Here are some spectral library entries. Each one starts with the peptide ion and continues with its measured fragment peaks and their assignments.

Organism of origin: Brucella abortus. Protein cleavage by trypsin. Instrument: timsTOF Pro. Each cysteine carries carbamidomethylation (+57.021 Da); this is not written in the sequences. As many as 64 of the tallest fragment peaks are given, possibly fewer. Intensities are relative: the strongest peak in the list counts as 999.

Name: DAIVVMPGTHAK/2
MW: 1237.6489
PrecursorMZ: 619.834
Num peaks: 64
203.119 36
272.157 27 a3
273.155 30
280.107 26
282.146 23 b3-H2O
282.963 26
297.137 32
300.153 355 b3
310.155 37
312.194 21
312.230 22 IVV internal
326.178 28
353.160 27
355.210 33 y3
356.207 28
371.189 34 y7++
381.210 22 b4-H2O
382.213 24
385.208 34
393.185 40 PGTH internal
399.223 538 b4
415.275 28
427.959 21
434.219 24
457.269 23
464.227 55 PGTHA internal
470.767 25
471.258 34
471.306 21
476.283 27
483.267 33
498.299 44 b5
513.283 176 y5
514.759 32
515.208 25
528.262 26
530.265 26
564.276 23
567.269 60
579.263 58
591.324 65
593.323 37
595.265 67
595.299 25
601.311 21
604.776 22
610.330 999 y6
611.829 28
623.300 28
643.305 26
676.323 38
722.358 147
726.363 23
741.374 461 y7
743.374 191
822.427 35 y8-H2O
840.440 469 y8
842.441 177
861.454 29
939.503 230 y9
939.537 57
990.486 32
1001.480 21
1052.592 27 y10
Reliability: firm

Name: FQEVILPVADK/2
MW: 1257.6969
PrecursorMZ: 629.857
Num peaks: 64
212.092 53
256.091 166
258.124 56 b2-H2O
259.105 91 b2-NH3
268.165 54 PVA internal
276.137 82 b2
299.136 63
310.138 78
327.136 70
330.130 56
333.178 132 y3
351.130 60
381.253 111 LPVA internal
383.197 73
388.152 180 b3-NH3
405.180 343 b3
413.201 75
430.230 97
431.744 62
432.263 62
438.032 89
440.224 81
441.602 58
458.227 138
469.204 60
478.259 60
485.234 78
504.242 190 b4
518.257 126
529.296 869 y5
531.258 88
543.315 54
547.285 94
550.251 62
561.807 54
570.330 204
571.302 85
589.753 55
597.252 54
597.763 63
609.958 84
610.271 59
612.828 72
615.310 91
619.337 54
642.362 64
642.380 582 y6
691.345 613
714.377 63
755.465 311 y7
756.475 319
759.434 79
804.426 352
816.447 54
854.539 307 y8
872.451 56
917.514 148
950.483 69
965.564 66 y9-H2O
983.582 999 y9
983.649 72
984.554 92
1093.626 516 y10-H2O
1258.705 128 parent
Reliability: firm

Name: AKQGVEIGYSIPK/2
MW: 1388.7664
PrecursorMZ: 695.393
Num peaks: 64
242.150 17
244.169 118 y2
257.122 21
257.160 30 KQ internal
286.155 18
328.198 44 b3
328.208 44
357.248 31 y3
397.182 24
403.199 51
414.200 23 QGVE internal
438.238 17
440.239 17
442.245 21
445.287 20
456.247 20
465.227 18
484.284 22 b5
485.276 18
508.266 19 b10-H2O++
510.258 21
560.307 21
568.327 18
574.812 19
581.330 24
596.309 23 b6-NH3
607.341 19 y5
608.844 19
613.328 49 b6
614.334 41
659.873 137 y12++
662.300 18
664.365 180 y6
683.370 26
687.422 22
706.337 34
709.384 27 b7-NH3
726.421 29 b7
778.458 60
786.413 17
795.483 25
816.406 20
906.487 77 y8
916.512 18
929.487 23 b9-NH3
930.475 19
931.490 29
946.490 45 b9
947.523 17
953.494 17
1005.572 22 y9
1006.561 18
1016.520 19 b10-NH3
1033.547 18 b10
1062.580 170 y10
1062.630 21
1075.567 37
1128.609 49 b11-H2O
1146.621 24 b11
1148.663 20
1173.627 69 y11-NH3
1190.642 195 y11
1371.750 134
1389.774 999 parent
Reliability: firm

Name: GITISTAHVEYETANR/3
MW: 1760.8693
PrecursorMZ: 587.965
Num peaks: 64
214.643 58
335.997 55
356.201 67
356.991 60
357.251 47
397.180 57
423.942 47
424.027 58
429.966 50
432.255 60
436.419 70
438.032 47
440.215 80
442.494 68
451.537 59
461.247 96 y4
461.478 75
464.237 48
466.984 56
477.196 46
480.255 98
488.253 67
497.251 68
502.935 74
505.645 87
507.987 61
509.748 64
516.064 55
519.252 90
536.237 65
559.494 72
559.763 63 y9++
595.274 103 y10++
601.354 72
611.308 53
636.802 64 y11-H2O++
645.799 65 y11++
647.924 74
660.324 199
671.312 46
681.485 52
689.322 125 y12++
689.831 127
720.315 57
721.824 47
752.864 59
780.380 51
787.883 53 y14-NH3++
803.382 47
817.076 60
819.413 56
827.839 51
829.881 52
882.398 145 y7
883.444 63
886.436 51
981.467 129 y8
1061.491 49
1118.511 70 y9
1359.635 107 y12-H2O
1490.737 252 y13
1591.779 999 y14
1593.784 253
1744.868 402
Reliability: firm

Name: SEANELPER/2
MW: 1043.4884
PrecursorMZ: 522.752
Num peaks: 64
244.142 60
253.164 63
270.108 36 b3-H2O
270.137 92
288.579 42
298.101 94
314.147 36
315.129 45 EAN internal
322.678 92
337.222 43
339.132 76
349.680 41
356.184 39
357.141 37
357.180 48 NEL internal
359.175 47
376.200 47
383.196 133
384.190 82 y3-NH3
396.710 50
401.214 986 y3
403.221 39
405.708 54 y7-H2O++
409.186 41
411.219 47
413.216 40
439.206 44
440.704 48
445.792 65
474.723 50
484.230 36
486.178 46
489.279 77
493.269 41
496.169 52
506.739 37
514.195 41
514.238 52 parent-NH3++
514.252 41
514.297 615 y4
525.222 83
531.206 159 b5
581.258 37
590.327 157
591.320 104
600.309 66
625.323 152 y5-H2O
626.339 44
643.346 587 y5
661.360 349
666.328 39
740.355 99 y6-NH3
742.359 49
757.383 627 y6
758.416 999
768.349 49
811.397 113 y7-NH3
827.436 165
828.422 995 y7
831.429 45
845.445 139
845.450 277
846.436 101
932.482 295
Reliability: firm